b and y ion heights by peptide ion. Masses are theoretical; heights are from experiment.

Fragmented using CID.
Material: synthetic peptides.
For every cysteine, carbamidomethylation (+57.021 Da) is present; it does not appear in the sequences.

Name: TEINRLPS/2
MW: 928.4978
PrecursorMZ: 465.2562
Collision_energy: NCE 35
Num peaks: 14
203.10 78 y2
231.10 55 b2
316.19 10 y3
344.18 11 b3
350.21 11 y6^2
364.21 5 b6^2
412.73 29 b7^2
414.73 3 y7^2
458.22 4 b4
472.29 5 y4
586.33 30 y5
614.33 9 b5
699.41 92 y6
727.41 100 b6

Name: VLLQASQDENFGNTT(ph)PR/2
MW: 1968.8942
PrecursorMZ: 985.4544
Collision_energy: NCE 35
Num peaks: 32
326.24 3 b3
453.19 39 y3
454.30 33 b4
493.71 8 y8^2
525.34 24 b5
554.23 33 y4
558.23 2 y9^2
612.37 19 b6
615.74 9 y10^2
668.28 29 y5
679.77 1 y11^2
723.29 16 y12^2
725.30 100 y6
740.43 32 b7
822.84 22 y14^2
855.46 48 b8
872.37 88 y7
879.38 62 y15^2
935.92 4 y16^2
1098.54 42 b10
1115.45 24 y9
1230.48 49 y10
1245.61 40 b11
1302.63 9 b12
1358.54 7 y11
1416.68 13 b13
1445.57 41 y12
1516.61 33 y13
1517.72 44 b14
1644.66 1 y14
1698.74 5 b15
1795.79 5 b16

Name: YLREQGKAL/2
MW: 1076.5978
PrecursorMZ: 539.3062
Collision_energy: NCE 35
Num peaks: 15
203.14 4 y2
277.15 3 b2
331.23 2 y3
388.26 3 y4
401.23 2 y7^2
433.26 3 b3
438.24 38 b7^2
457.77 1 y8^2
473.76 100 b8^2
516.31 8 y5
562.30 5 b4
690.36 12 b5
747.38 14 b6
801.46 4 y7
875.47 16 b7

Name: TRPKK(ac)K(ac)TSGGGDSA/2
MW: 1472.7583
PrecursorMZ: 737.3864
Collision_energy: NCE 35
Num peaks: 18
258.16 8 b2
463.18 5 y6
483.30 5 b4
534.81 2 b9^2
550.21 4 y7
563.32 3 b10^2
591.83 3 b11^2
649.35 100 b12^2
651.26 7 y8
653.41 12 b5
692.86 17 b13^2
821.36 5 y9
823.51 13 b6
924.56 7 b7
991.47 4 y10
1011.59 6 b8
1068.62 3 b9
1216.62 17 y12

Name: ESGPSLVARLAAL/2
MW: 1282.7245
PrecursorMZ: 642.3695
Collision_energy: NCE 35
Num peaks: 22
203.14 8 y2
274.10 2 b3
387.26 3 y4
449.24 2 b9^2
458.19 1 b5
505.82 11 y10^2
534.33 7 y11^2
541.30 60 b11^2
543.36 15 y5
571.27 8 b6
576.82 100 b12^2
577.85 2 y12^2
614.40 70 y6
670.34 6 b7
713.47 33 y7
741.38 4 b8
826.55 5 y8
897.48 7 b9
1010.56 10 b10
1067.66 3 y11
1081.60 22 b11
1152.64 2 b12